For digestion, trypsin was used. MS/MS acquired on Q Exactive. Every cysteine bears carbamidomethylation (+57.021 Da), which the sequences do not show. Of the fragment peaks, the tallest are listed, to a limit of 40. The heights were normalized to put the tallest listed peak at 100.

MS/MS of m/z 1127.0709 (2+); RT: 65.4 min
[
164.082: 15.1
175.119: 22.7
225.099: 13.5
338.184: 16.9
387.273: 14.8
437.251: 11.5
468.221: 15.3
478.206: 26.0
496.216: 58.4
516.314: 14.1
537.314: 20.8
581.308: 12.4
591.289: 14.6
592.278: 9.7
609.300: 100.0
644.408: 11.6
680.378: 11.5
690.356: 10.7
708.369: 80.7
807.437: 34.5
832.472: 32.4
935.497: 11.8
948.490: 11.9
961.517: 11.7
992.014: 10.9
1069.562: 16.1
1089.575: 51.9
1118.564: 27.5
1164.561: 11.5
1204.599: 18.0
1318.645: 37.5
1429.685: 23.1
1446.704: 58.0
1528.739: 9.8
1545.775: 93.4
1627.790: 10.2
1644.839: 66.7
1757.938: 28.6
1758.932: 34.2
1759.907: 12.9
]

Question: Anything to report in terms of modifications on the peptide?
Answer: Yes. The peptide carries the following: deamidation on N1.

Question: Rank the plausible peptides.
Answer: N(deam)GVSHLVVQNDQEGMKEVLR
Probability correct: 0.90

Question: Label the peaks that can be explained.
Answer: 175.119 = y(1); 225.099 = int SH; 338.184 = int SHL; 387.273 = y(3); 437.251 = int VSHL; 468.221 = a(5); 478.206 = b(5)-H2O; 496.216 = b(5); 516.314 = y(4); 581.308 = a(6); 591.289 = b(6)-H2O; 592.278 = b(6)-NH3; 609.300 = b(6); 644.408 = y(5); 680.378 = a(7); 690.356 = b(7)-H2O; 708.369 = b(7); 807.437 = b(8); 832.472 = y(7); 935.497 = b(9); 961.517 = y(8); 1069.562 = y(19)(2+); 1089.575 = y(9); 1118.564 = prec-NH3(2+); 1164.561 = b(11); 1204.599 = y(10); 1318.645 = y(11); 1429.685 = y(12)-NH3; 1446.704 = y(12); 1528.739 = y(13)-NH3; 1545.775 = y(13); 1644.839 = y(14); 1757.938 = y(15); 1758.932 = y(15) iso1

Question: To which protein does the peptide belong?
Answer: Acetyl-CoA carboxylase ACC1 (TGVEG_221320, B9QH60), residues 2172 to 2191; it is shared, with other genes numbering 1.